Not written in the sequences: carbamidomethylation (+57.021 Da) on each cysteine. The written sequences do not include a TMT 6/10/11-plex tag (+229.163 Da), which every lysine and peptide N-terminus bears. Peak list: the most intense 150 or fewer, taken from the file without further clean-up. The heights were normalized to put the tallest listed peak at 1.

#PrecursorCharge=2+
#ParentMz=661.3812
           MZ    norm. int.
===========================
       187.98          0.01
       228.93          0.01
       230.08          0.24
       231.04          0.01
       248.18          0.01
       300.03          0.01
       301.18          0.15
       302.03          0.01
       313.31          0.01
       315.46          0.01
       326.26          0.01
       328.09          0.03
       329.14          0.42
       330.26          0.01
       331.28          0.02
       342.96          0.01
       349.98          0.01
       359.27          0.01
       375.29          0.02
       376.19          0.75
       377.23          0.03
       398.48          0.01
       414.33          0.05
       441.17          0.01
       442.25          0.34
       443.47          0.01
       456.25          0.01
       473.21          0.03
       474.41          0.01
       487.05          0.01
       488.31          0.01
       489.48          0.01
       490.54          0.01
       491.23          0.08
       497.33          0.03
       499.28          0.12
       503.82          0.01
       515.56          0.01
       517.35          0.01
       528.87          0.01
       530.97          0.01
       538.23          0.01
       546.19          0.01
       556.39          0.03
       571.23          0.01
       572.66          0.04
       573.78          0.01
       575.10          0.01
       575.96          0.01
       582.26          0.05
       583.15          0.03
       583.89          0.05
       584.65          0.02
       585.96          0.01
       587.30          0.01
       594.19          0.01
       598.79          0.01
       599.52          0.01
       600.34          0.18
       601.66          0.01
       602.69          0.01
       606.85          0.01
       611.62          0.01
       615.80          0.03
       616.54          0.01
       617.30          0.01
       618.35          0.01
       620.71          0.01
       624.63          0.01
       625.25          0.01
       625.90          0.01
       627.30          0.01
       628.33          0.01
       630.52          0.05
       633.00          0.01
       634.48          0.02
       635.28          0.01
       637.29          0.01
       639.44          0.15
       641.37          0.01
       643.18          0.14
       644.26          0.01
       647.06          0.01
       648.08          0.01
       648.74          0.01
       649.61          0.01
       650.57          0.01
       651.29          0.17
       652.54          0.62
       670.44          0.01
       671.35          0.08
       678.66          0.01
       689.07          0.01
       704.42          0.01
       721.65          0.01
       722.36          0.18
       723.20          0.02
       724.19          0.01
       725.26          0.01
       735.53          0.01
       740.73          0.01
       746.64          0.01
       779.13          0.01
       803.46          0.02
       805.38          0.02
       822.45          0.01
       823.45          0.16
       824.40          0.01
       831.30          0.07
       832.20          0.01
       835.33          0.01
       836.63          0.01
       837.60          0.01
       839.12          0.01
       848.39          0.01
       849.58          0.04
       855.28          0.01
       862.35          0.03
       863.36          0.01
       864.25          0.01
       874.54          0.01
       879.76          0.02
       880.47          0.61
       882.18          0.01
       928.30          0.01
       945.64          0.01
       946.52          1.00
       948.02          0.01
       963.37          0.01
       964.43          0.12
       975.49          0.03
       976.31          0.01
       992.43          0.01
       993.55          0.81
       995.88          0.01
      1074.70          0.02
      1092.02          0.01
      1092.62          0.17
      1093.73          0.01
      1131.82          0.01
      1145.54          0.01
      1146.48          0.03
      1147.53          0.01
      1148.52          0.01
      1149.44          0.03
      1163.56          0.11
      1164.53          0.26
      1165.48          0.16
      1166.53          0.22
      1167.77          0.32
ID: VLGTACDK
Est. probability: 0.99
Lower-ranked matches: nothing close
Modified residues: only the fixed ones | Calculated monoisotopic mass: 1320.7477 Da | Bond coverage: 7 of 7 | Protein: Heat shock protein homolog SSE1 (SSE1, P32589) | Residues: 223-230 | Protein's organism: Saccharomyces cerevisiae | Order not fixed by the main ion series: none
Peak assignments:
m/z 376.19: y1
m/z 491.23: y2
m/z 651.29: y3
m/z 722.36: y4
m/z 823.45: y5
m/z 880.47: y6
m/z 993.55: y7
m/z 497.33: y7^2
m/z 329.14: b1
m/z 442.25: b2
m/z 499.28: b3
m/z 600.34: b4
m/z 671.35: b5
m/z 831.30: b6
m/z 946.52: b7
m/z 473.21: y2-H2O
m/z 862.35: y6-H2O
m/z 975.49: y7-H2O
m/z 582.26: b4-H2O
m/z 301.18: a1
m/z 414.33: a2
m/z 652.54: precursor-H2O^2
m/z 377.23: y1 M+1
m/z 723.20: y4 M+1
m/z 824.40: y5 M+1
m/z 832.20: b6 M+1
m/z 863.36: y6-H2O M+1
m/z 976.31: y7-H2O M+1

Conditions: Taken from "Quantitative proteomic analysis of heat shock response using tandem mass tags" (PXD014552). The biological source of the sample is Saccharomyces cerevisiae. Yeast proteome changes during the heat shock response were quantified with TMT 2-plex labelling to assess the precision of peptide-level quantitation using multinotch MS3. Each labelled mix combines two conditions, was fractionated by basic-pH reversed-phase chromatography, and was analysed as a series of fractions; three such experiments were run. Reduction (TCEP), alkylation (iodoacetamide), chloroform-methanol cleanup, trypsin digestion, Sep-Pak desalting, TMT 2-plex labelling, basic-pH C18 fractionation into super-fractions, nano-LC C18 on Orbitrap Fusion/Lumos with CID MS2 ion trap and SPS-HCD MS3 (multinotch). Experimental condition: run type: fraction series; method: TMT 2-plex, multinotch SPS-MS3, Orbitrap Fusion; fraction: fraction 20. Low-resolution MS/MS; allow 0.5 m/z on fragment masses.